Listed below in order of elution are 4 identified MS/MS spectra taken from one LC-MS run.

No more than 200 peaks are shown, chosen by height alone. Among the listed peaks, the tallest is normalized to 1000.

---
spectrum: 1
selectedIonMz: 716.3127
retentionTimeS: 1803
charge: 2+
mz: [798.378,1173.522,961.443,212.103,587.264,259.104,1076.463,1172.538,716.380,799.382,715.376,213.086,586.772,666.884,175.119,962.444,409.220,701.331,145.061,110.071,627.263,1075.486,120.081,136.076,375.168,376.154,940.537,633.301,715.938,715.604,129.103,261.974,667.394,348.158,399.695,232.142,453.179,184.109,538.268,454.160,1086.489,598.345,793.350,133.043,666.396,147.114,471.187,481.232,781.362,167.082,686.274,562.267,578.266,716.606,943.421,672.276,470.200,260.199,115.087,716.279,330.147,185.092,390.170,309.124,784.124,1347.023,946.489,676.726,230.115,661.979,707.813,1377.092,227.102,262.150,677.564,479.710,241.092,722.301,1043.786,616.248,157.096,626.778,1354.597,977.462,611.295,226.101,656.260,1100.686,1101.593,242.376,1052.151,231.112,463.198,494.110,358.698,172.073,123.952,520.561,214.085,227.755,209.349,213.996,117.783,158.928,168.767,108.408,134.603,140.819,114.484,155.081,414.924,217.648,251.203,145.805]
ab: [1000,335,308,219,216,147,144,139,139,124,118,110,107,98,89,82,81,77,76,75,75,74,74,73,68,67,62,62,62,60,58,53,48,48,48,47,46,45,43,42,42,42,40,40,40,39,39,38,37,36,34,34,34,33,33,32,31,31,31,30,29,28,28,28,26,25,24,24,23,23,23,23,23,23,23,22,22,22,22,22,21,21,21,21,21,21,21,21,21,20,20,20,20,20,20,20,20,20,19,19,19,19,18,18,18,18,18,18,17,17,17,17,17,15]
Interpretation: SGNPN(+0.98)YPYEFSR, confident, 98%
Modifications: deamidation on N5
Chemical formula: C64H86N16O22
Fragment annotation:
- 120.081: Imm-F
- 136.076: Imm-Y
- 145.061: b2
- 172.073: int(GN)
- 175.119: y1
- 184.109: int(NP-CO)
- 185.092: int(PN(+0.98)-CO)
- 212.103: int(NP)
- 213.086: int(PN(+0.98))
- 231.112: a3
- 241.092: b3-H2O
- 259.104: b3
- 262.150: y2
- 376.154: int(PN(+0.98)Y)
- 390.170: int(PYE)
- 399.695: y6 2+
- 409.220: y3
- 453.179: b5-H2O
- 454.160: b5-NH3
- 471.187: b5
- 481.232: y7 2+
- 538.268: y4
- 578.266: y9-H2O 2+
- 587.264: y9 2+
- 701.331: y5
- 781.362: y6-NH3
- 798.378: y6
- 799.382: y6 M+1
- 943.421: y7-H2O
- 961.443: y7
- 962.444: y7 M+1
- 1076.463: y8
- 1173.522: y9

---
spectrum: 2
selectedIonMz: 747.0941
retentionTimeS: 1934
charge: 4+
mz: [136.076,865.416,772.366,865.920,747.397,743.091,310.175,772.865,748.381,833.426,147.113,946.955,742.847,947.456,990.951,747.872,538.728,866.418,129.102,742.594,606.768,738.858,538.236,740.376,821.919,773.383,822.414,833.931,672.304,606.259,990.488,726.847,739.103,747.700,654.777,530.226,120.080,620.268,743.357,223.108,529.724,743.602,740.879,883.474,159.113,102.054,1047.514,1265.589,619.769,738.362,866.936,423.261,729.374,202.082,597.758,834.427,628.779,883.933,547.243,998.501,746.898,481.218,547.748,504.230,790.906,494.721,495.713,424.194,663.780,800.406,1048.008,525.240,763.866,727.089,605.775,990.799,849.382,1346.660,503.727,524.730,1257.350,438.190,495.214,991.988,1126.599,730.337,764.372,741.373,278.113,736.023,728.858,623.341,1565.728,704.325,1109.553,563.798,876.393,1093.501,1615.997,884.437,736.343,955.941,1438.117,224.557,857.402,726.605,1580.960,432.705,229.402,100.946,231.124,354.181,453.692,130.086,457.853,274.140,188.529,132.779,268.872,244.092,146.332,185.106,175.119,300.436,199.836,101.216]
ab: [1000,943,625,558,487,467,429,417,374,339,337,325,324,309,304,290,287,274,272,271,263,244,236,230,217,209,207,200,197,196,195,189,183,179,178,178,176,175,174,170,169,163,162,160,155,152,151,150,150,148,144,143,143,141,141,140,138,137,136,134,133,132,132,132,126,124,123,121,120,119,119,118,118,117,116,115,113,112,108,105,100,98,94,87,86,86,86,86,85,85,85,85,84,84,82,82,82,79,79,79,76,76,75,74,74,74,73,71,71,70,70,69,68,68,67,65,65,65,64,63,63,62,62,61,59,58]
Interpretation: QDKHYGYNSYSVSNSEKDIM(+15.99)AEIYK, confident, 99%
Modifications: oxidation on M20
Chemical formula: C130H193N33O46S
Fragment annotation:
- 102.054: Imm-E
- 129.102: y1-H2O
- 130.086: y1-NH3
- 136.076: Imm-Y
- 147.113: y1
- 202.082: int(NS)
- 244.092: b2
- 274.140: int(SVS)
- 278.113: int(YN)
- 310.175: y2
- 354.181: b3-H2O
- 423.261: y3
- 438.190: b7-NH3 2+
- 494.721: b8-H2O 2+
- 495.214: b8-NH3 2+
- 503.727: b8 2+
- 504.230: b8 2+ M+1
- 538.236: b9-H2O 2+
- 538.728: b9-NH3 2+
- 547.243: b9 2+
- 547.748: b9 2+ M+1
- 563.798: y9 2+
- 619.769: b10-H2O 2+
- 620.268: b10-NH3 2+
- 623.341: y5
- 628.779: b10 2+
- 663.780: b11-NH3 2+
- 672.304: b5
- 728.858: y12 2+
- 740.376: y13-CH4SO 2+
- 740.879: y13-CH4SO 2+ M+1
- 742.594: prec-H2O 4+
- 742.847: prec-NH3 4+
- 743.091: prec-NH3 4+ M+1
- 763.866: y13-NH3 2+
- 764.372: y13-NH3 2+ M+1
- 772.366: y13 2+
- 772.865: y13 2+ M+1
- 821.919: y14 2+
- 822.414: y14 2+ M+1
- 833.426: y15-CH4SO 2+
- 833.931: y15-CH4SO 2+ M+1
- 834.427: y15-CH4SO 2+ M+2
- 865.416: y15 2+
- 865.920: y15 2+ M+1
- 866.418: y15 2+ M+2
- 883.474: y7
- 946.955: y16 2+
- 947.456: y16 2+ M+1
- 990.488: y17 2+
- 998.501: y8
- 1047.514: y18 2+
- 1048.008: y18 2+ M+1
- 1109.553: y9-NH3
- 1126.599: y9

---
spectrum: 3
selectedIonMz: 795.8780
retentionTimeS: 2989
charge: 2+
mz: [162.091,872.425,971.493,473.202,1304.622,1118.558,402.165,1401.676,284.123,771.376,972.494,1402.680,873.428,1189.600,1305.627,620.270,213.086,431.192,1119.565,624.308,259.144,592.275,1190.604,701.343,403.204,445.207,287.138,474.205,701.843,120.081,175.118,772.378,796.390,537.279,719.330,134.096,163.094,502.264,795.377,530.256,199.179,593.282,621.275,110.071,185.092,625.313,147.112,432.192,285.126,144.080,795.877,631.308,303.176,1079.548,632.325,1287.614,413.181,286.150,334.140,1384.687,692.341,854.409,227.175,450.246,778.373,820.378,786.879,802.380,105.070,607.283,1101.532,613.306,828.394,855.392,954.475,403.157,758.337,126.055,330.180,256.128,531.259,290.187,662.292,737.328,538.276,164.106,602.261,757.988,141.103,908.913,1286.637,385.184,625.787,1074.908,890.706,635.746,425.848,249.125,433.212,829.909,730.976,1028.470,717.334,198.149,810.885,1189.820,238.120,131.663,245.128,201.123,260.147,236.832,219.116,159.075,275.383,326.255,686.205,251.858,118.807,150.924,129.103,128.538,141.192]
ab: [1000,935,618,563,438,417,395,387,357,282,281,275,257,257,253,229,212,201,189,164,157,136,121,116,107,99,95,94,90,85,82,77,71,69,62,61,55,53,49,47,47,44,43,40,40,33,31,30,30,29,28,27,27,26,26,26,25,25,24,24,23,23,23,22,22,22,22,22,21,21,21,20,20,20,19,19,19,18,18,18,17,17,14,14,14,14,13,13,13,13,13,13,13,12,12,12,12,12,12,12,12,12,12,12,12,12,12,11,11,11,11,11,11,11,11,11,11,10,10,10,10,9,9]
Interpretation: (+42.01)-FPDAFVTFSSFQR, confident, 99%
Modifications: acetylation on the N-terminus
Chemical formula: C76H103N17O21
Fragment annotation:
- 120.081: Imm-F
- 162.091: a1
- 163.094: a1 M+1
- 175.118: y1
- 185.092: int(PD-CO)
- 201.123: int(VT)
- 213.086: int(PD)
- 249.125: int(TF)
- 259.144: a2
- 260.147: a2 M+1
- 284.123: int(PDA)
- 285.126: int(PDA) M+1
- 286.150: y2-NH3
- 287.138: b2
- 303.176: y2
- 334.140: int(DAF)
- 402.165: b3
- 431.192: int(PDAF)
- 432.192: int(PDAF) M+1
- 445.207: a4
- 450.246: y3
- 473.202: b4
- 474.205: b4 M+1
- 530.256: int(PDAFV)
- 531.259: int(PDAFV) M+1
- 537.279: y4
- 592.275: a5
- 593.282: a5 M+1
- 602.261: b5-H2O
- 607.283: y5-NH3
- 620.270: b5
- 621.275: b5 M+1
- 624.308: y5
- 625.313: y5 M+1
- 631.308: int(PDAFVT)
- 692.341: y12-H2O 2+
- 701.343: y12 2+
- 701.843: y12 2+ M+1
- 771.376: y6
- 772.378: y6 M+1
- 786.879: prec-H2O 2+
- 795.877: prec 2+
- 802.380: b7-H2O
- 820.378: b7
- 854.409: y7-H2O
- 855.392: y7-NH3
- 872.425: y7
- 873.428: y7 M+1
- 971.493: y8
- 972.494: y8 M+1
- 1101.532: y9-NH3
- 1118.558: y9
- 1119.565: y9 M+1
- 1189.600: y10
- 1190.604: y10 M+1
- 1304.622: y11
- 1305.627: y11 M+1
- 1401.676: y12
- 1402.680: y12 M+1

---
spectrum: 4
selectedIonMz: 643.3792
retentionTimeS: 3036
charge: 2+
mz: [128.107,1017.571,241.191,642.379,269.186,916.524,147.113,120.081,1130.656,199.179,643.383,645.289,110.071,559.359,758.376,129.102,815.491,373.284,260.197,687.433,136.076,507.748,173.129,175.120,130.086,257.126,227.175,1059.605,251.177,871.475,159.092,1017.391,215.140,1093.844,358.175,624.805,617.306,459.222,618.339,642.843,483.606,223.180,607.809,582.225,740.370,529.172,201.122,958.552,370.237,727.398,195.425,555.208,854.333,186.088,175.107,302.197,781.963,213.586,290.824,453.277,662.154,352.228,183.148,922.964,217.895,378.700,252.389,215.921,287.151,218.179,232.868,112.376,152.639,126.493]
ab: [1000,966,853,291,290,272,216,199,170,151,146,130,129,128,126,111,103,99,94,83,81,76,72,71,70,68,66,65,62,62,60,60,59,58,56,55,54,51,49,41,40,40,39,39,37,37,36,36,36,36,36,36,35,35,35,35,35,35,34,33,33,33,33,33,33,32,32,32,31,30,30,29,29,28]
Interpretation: (+42.01)-LITTQQWLIK, confident, 99%
Modifications: acetylation on the N-terminus
Chemical formula: C61H100N14O16
Fragment annotation:
- 128.107: a1
- 129.102: y1-H2O
- 130.086: y1-NH3
- 147.113: y1
- 159.092: Imm-W
- 199.179: int(LI-CO)
- 215.140: int(IT)
- 227.175: int(LI)
- 241.191: a2
- 251.177: b2-H2O
- 257.126: int(QQ)
- 260.197: y2
- 269.186: b2
- 352.228: b3-H2O
- 358.175: int(TQQ)
- 370.237: b3
- 373.284: y3
- 459.222: int(TTQQ)
- 559.359: y4
- 643.383: prec 2+
- 727.398: b6
- 916.524: y7
- 1017.571: y8
- 1130.656: y9

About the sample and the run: Species sampled: Homo sapiens. Proteins were proteolysed with trypsin. The technique used to fragment the peptides was HCD.